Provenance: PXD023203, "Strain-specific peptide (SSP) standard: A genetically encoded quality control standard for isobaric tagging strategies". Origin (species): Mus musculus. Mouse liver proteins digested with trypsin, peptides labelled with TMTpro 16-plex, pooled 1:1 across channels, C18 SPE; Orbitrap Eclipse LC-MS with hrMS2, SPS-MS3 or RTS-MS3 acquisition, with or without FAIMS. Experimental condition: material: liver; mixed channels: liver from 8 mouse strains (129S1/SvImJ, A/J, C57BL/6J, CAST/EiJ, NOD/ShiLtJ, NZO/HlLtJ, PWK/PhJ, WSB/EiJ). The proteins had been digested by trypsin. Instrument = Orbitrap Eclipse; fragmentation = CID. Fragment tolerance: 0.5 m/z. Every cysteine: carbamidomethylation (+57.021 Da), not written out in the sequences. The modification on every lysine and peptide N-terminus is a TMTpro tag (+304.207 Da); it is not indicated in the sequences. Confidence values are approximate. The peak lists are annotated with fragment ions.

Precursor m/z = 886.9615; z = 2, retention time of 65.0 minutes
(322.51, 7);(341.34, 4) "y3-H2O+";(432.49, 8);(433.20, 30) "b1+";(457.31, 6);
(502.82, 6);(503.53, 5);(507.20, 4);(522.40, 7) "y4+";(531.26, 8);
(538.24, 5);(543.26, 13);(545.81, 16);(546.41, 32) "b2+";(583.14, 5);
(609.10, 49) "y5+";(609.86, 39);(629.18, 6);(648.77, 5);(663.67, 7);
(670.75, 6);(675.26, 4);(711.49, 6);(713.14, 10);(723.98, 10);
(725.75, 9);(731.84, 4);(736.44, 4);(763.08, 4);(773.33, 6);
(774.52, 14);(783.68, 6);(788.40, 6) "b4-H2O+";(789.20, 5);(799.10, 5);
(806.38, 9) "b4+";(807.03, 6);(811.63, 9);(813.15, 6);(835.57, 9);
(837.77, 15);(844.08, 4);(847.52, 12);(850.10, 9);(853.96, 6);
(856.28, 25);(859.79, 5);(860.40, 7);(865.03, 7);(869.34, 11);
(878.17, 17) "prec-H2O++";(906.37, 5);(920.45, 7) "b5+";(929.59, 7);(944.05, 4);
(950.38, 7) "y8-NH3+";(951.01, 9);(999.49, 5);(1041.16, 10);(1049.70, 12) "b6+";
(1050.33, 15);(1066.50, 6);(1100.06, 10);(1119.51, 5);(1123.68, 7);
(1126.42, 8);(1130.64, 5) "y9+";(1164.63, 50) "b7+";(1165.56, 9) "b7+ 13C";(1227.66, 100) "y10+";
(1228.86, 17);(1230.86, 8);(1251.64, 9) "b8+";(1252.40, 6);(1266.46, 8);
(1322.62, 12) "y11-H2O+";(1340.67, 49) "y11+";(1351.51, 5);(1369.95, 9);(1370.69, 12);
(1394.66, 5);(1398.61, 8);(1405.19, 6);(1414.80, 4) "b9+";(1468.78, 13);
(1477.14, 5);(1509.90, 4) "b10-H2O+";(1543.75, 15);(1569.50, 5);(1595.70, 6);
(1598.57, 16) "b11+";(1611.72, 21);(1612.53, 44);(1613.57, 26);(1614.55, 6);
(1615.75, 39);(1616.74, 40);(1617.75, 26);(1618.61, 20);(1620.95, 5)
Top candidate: QLPYNEDSYLAR (99%)
Monoisotopic mass: 1771.9066 Da
Precursor error: +1.1 ppm
Cleavages seen: 10 of 11
Source protein: Fatty acid desaturase 6 (Fads6, Q80UG1)
Precursor neutral mass: 1771.908 Da
Stretches of unproven order: L10-A11